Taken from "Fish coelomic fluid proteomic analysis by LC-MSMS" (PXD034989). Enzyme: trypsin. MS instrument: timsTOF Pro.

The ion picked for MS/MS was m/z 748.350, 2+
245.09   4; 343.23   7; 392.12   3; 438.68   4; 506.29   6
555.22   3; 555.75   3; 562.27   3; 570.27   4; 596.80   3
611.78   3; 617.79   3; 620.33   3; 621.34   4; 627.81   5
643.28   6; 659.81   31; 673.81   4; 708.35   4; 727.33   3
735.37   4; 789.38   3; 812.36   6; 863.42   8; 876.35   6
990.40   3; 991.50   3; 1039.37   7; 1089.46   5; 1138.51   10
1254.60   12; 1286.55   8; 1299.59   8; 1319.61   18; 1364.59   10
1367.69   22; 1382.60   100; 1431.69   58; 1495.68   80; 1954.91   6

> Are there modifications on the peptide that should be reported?
Yes, oxidation on M3 and oxidation on M4.

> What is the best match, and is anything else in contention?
{"IPM[Oxidation]M[Oxidation]QQDNYPVK": "99%"}

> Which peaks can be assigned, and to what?
mz,ion
1382.60,y11
1495.68,parent
1138.51,y9
1364.59,y11-H2O
863.42,y7
343.23,y3
506.29,y4
876.35,b7
812.36,b7-CH4SO
643.28,y10 2+
1089.46,b9-CH4SO
735.37,y6
991.50,y8
620.33,y5
990.40,b8